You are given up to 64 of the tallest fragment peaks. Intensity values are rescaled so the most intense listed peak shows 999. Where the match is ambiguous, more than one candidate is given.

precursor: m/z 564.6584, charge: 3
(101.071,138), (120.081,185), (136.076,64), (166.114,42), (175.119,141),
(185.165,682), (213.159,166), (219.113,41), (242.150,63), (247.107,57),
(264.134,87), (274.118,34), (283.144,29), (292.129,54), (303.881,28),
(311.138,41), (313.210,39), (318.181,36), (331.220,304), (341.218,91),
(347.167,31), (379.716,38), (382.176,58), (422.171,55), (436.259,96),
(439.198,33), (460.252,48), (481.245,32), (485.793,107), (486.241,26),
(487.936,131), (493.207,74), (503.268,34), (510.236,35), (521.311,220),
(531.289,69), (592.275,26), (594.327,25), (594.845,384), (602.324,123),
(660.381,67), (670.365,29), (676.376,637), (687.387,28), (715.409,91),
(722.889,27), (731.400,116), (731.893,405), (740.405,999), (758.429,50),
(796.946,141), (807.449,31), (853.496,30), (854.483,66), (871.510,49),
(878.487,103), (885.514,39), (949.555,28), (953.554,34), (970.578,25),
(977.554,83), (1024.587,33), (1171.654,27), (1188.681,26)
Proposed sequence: unidentified
Neutral mass: 1690.953 Da

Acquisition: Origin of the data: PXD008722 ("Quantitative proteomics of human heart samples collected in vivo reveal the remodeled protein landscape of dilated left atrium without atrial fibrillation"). Taxon: Homo sapiens. The sample: material: right atrium biopsy; clinical group: mitral valve regurgitation; fraction: 7. The digestion used trypsin. How were the spectra acquired? On Q Exactive, using HCD.